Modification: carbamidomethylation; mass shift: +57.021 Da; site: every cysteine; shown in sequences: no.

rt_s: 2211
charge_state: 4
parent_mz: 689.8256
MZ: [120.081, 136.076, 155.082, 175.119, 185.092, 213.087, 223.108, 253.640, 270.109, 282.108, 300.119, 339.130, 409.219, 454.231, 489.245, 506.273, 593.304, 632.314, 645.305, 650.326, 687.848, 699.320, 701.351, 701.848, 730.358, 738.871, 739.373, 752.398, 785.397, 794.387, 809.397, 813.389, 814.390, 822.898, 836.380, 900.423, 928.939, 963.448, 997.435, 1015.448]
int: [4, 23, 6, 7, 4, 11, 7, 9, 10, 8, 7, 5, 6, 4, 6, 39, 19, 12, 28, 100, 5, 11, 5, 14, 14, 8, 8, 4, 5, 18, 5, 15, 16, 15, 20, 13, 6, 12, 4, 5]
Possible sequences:
1) FEEHRHPGLGELGQGPDSYGSPSFR: 0.99
Mods: none
Formula: C121H174N36O39
Monoisotopic mass: 2755.2739 Da
Explained intensity: 90%
Bonds covered: 15 of 24
From protein: Nuclear receptor ROR-gamma (RORC, P51449)
Species: Homo sapiens
Measured neutral mass: 2755.273 Da
Order not shown by the fragments: F1-R5, P7-E11, S23-F24
Ions assigned:
| m/z | ion |
|---|---|
| 120.081 | imm(F) |
| 136.076 | imm(Y) |
| 155.082 | internal PG |
| 175.119 | y(1) |
| 185.092 | internal SP |
| 213.087 | internal PD |
| 253.640 | y(4)²⁺ |
| 270.109 | internal GPD |
| 282.108 | internal PDS-H2O |
| 300.119 | internal PDS |
| 409.219 | y(3) |
| 454.231 | internal PGLGE |
| 489.245 | y(4)-NH3 |
| 506.273 | y(4) |
| 593.304 | y(5) |
| 632.314 | y(6)-H2O |
| 645.305 | b(11)²⁺ |
| 650.326 | y(6) |
| 699.320 | b(5) |
| 701.848 | b(12)²⁺ |
| 730.358 | b(13)²⁺ |
| 794.387 | b(14)²⁺ |
| 813.389 | y(7) |
| 814.390 | b(15)-NH3²⁺ |
| 822.898 | b(15)²⁺ |
| 836.380 | b(6) |
| 900.423 | y(8) |
| 928.939 | b(17)²⁺ |
| 963.448 | b(18)-H2O²⁺ |
| 997.435 | y(9)-H2O |
| 1015.448 | y(9) |

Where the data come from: organism=Homo sapiens. The protease used was trypsin. Ions fragmented via HCD.